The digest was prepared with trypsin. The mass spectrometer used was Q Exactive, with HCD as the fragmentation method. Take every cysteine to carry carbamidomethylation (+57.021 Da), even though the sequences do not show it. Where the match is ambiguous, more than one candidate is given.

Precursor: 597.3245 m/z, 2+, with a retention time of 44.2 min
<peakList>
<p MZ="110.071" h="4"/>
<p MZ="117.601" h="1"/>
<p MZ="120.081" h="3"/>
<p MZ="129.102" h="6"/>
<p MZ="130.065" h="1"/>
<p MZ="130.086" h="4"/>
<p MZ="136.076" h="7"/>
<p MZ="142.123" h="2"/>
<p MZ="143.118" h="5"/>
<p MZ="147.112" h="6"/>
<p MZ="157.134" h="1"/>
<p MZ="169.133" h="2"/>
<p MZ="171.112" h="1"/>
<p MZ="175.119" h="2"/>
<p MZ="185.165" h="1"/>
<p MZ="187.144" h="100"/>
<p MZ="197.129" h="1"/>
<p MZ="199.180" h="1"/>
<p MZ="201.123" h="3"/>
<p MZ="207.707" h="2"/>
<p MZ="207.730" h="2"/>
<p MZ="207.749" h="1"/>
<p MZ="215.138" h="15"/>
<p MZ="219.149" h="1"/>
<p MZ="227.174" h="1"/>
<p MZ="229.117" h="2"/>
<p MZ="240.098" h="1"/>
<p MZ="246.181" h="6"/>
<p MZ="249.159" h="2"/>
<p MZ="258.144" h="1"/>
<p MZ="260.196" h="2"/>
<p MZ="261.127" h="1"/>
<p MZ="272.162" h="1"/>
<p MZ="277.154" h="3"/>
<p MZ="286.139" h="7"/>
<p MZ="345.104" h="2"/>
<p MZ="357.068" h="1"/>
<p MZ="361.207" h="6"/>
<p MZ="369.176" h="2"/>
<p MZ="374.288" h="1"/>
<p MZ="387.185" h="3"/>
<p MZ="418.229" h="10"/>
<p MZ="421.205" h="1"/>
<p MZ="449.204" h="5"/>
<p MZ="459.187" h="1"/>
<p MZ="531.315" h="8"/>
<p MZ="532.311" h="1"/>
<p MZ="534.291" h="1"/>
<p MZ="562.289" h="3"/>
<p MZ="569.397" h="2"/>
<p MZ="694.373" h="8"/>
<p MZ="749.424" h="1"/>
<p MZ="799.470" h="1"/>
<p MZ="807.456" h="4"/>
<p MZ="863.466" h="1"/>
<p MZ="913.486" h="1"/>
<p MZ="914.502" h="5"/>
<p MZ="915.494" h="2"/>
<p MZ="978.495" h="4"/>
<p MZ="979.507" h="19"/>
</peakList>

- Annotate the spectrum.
  147.112 -> y1; 246.181 -> y2; 361.207 -> y3; 418.229 -> y4; 531.315 -> y5; 694.373 -> y6; 807.456 -> y7; 979.507 -> y9; 215.138 -> b2; 272.162 -> b3; 387.185 -> b4; 129.102 -> y1-18; 130.086 -> y1-17; 197.129 -> b2-18; 369.176 -> b4-18; 187.144 -> a2; 143.118 -> internal LG-28; 171.112 -> internal LG; 201.123 -> internal DI-28; 229.117 -> internal DI; 249.159 -> internal IY-28; 277.154 -> internal IY; 286.139 -> internal LGD; 449.204 -> internal GDIY; 136.076 -> imm. Y

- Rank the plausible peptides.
  TLGDIYLGN(deam)VK
Confidence: confident
Competing matches: none close